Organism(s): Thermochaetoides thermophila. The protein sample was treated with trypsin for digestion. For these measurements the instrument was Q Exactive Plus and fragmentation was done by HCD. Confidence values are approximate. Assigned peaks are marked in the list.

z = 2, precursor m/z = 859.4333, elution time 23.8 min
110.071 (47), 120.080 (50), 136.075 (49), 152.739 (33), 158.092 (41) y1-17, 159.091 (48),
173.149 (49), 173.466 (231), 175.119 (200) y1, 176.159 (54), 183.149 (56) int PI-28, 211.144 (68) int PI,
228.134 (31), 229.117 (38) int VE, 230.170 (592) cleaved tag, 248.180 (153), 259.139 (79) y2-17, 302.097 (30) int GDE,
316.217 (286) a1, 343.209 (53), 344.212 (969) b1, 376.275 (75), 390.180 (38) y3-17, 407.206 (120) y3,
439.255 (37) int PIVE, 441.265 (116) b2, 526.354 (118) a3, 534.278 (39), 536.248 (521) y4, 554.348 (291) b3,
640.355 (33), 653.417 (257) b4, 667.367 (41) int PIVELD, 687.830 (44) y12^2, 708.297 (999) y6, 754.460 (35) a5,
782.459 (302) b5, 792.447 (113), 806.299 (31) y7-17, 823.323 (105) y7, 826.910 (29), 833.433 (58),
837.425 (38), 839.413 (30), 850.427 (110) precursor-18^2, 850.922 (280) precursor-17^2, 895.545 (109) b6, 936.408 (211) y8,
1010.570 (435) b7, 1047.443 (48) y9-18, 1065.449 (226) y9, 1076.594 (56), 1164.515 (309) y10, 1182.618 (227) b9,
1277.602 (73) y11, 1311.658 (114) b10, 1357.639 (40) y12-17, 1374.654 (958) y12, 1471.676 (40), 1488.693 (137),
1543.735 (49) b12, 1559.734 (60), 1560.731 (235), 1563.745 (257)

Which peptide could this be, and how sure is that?
1. (+229.16)-NPIVELDGDEMTR 0.99

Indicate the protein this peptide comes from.
Isocitrate dehydrogenase [NADP] (CTHT_0046180, G0S9K2, Chaetomium thermophilum), residues 77 to 89.

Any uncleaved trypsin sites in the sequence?
Missed cleavages: none.

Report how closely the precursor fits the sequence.
Using the theoretical m/z of 859.4350, one obtains an error of -2.0 ppm.

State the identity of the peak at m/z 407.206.
m/z 407.206 is due to y3, that is, the last 3 residues (MTR), charge 1+.